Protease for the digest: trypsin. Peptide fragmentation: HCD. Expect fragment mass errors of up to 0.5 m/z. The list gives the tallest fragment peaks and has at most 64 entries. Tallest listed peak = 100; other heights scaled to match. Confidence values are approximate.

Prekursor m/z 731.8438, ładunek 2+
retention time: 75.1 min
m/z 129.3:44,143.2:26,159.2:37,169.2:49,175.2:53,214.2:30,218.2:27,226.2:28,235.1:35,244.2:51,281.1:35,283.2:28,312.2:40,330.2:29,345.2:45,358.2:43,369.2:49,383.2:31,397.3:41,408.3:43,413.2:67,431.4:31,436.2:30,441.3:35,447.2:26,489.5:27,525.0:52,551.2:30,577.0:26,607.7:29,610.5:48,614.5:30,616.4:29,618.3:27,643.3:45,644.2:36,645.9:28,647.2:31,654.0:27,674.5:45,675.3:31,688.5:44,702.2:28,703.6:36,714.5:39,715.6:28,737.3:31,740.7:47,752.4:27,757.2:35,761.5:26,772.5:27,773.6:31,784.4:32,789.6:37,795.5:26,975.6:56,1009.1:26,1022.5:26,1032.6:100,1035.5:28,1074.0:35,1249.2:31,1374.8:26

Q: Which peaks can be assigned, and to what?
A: immonium W (159.2) | y1 (175.2) | b3-H2O (312.2) | b3 (330.2) | b4-H2O (413.2) | b4 (431.4) | y6 (674.5) | y7-NH3 (772.5) | y7 (789.6) | y8 (975.6) | y9 (1032.6)

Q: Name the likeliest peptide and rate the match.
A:
  VDDTGWDGSELIR | firm

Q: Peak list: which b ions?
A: b3 and b4.